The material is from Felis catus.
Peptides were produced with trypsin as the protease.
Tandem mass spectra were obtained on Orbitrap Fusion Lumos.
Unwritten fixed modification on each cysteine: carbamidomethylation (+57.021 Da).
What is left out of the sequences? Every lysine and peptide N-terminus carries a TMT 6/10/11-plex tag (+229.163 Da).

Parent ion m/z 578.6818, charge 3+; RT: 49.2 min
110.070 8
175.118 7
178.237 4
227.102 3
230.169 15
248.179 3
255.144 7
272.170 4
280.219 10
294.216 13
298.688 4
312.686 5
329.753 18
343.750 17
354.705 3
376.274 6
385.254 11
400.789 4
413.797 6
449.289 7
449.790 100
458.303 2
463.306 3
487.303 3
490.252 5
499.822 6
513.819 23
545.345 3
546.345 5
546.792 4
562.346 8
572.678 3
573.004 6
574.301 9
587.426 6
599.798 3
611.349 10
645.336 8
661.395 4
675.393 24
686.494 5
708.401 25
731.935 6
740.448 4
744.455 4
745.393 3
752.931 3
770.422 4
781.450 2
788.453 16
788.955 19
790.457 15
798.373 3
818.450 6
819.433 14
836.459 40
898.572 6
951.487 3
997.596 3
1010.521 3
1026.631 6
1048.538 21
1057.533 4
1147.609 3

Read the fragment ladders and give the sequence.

The 3+ precursor ion, m/z 578.6818, has neutral mass 1733.024 Da.

The y ladder begins at 19.018 (water plus a proton) and is read from the C-terminus:
y1 175.118: +156.100 = R
y2 272.170: +97.052 = P
y3 385.254: +113.084 = L/I
y5 611.349: +226.095 = a gap, perhaps E + P
y6 708.401: +97.052 = P
y7 836.459: +128.058 = Q
y8 951.487: +115.028 = D
y9 1048.538: +97.051 = P
y10 1147.609: +99.071 = V
From the last y ion up to MH+: 586.42 = K(+229.16) with the terminal +229.16

The b ions, taken from the N-terminus, build up from a proton (1.007):
b1 587.426: +586.419 = K(+229.16) with the terminal +229.16
b2 686.494: +99.068 = V
b4 898.572: +212.078 = a gap, perhaps D + P
b5 1026.631: +128.059 = Q

These singly charged ions give only part of the sequence: KVPDQP(226.095 Da)LPR. Any L could be I.

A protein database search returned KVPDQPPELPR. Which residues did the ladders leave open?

The gap of 226.095 is PE, calculated 226.095.
Total: 1733.024 Da calculated, 1733.024 Da from the precursor.

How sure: 99%
Identified fragments:
175.12	y1+
272.17	y2+
385.25	y3+
611.35	y5+
708.40	y6+
354.71	y6++
836.46	y7+
951.49	y8+
1048.54	y9+
1147.61	y10+
574.30	y10++
587.43	b1+
294.22	b1++
686.49	b2+
343.75	b2++
898.57	b4+
449.79	b4++
1026.63	b5+
513.82	b5++
562.35	b6++
675.39	b8++
731.94	b9++
255.14	y2-NH3+
818.45	y7-H2O+
819.43	y7-NH3+
572.68	prec-H2O+++
573.00	prec-NH3+++
227.10	int PE
230.17	tag ion